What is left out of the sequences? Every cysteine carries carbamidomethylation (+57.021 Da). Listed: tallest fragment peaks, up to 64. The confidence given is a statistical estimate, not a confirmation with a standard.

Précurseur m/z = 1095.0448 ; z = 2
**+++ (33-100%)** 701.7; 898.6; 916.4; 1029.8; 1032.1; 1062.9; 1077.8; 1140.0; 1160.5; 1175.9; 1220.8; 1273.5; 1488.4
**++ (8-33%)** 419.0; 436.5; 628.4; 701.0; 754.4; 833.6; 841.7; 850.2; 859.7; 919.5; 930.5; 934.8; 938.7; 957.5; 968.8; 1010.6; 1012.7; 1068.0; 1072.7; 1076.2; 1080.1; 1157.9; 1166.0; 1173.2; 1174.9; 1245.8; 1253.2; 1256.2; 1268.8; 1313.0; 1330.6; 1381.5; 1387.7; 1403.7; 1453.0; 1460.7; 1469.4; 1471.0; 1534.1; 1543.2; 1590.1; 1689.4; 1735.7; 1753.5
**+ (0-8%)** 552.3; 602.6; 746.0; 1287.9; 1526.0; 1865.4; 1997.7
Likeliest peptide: [Delta:H(2)C(2)]-FGQAATMEGIGAIGGTPPAFNR
How sure: toss-up, 40%
Neutral mass: 2188.075 Da
Annotated peaks:
y9: 916.4
y10 +I: 1029.8
b9: 919.5
b12 +IGA: 1160.5
b13 +I: 1273.5
b14 +G: 1330.6
b15 +G: 1387.7
b16 +T: 1488.4
y3-NH3: 419.0
b19-H2O: 1735.7

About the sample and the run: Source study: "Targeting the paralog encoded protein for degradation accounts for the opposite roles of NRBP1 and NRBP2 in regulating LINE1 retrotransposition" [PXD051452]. Species sampled: Homo sapiens. Conditions of this sample: strain: MCF-7; material: cells; extract: immunoprecipitate, in-gel trypsin digest. The proteins were cleaved with trypsin. Expect fragment mass errors of up to 0.5 m/z.